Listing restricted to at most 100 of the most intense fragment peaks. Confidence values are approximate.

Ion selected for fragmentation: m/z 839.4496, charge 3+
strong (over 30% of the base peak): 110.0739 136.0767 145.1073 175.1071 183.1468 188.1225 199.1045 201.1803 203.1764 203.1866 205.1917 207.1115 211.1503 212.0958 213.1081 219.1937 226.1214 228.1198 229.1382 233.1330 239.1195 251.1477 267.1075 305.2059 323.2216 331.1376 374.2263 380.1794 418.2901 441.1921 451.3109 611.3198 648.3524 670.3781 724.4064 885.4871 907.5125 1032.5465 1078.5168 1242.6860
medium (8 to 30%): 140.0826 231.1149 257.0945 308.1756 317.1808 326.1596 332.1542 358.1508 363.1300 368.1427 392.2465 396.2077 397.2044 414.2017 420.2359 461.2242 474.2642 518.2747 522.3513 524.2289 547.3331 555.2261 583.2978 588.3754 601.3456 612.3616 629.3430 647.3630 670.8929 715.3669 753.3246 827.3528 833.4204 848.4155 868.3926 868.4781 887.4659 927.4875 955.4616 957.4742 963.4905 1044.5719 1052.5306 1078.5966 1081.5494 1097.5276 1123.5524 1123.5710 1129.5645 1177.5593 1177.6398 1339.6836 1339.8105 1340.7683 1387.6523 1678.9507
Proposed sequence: (itraq8)-SQQWEDVPPIFGVQQQVAR (confidence 90%)
PTMs: an iTRAQ 8-plex tag on the N-terminus | Molecular formula: C106[13C]7H174N31[15N]O33 | Matched intensity: 14% | Bond coverage: 9 of 18 | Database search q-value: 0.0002 | Protein match: Teneurin transmembrane protein 3 (Tenm3, A0ABK0M886) | Taxon: Rattus norvegicus
Fragment ions:
  392.2465 b1
  601.3456 y5
  648.3524 b3
  670.3781 y12^2
  833.4204 y15-17^2
  868.4781 y8-17
  885.4871 y8
  963.4905 b5
  1032.5465 y9
  1078.5168 b6
  1177.5593 b7
  1242.6860 y11

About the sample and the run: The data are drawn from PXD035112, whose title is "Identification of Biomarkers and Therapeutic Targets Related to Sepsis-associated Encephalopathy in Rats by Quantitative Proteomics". The sample was taken from Rattus norvegicus. Conditions of this sample: strain: Sprague-Dawley; material: whole brain tissue; time: 24 h after surgery; mixed groups: cecal ligation and puncture sepsis and sham surgery. The protease here was trypsin. The experiment used TripleTOF 5600 as its mass spectrometer.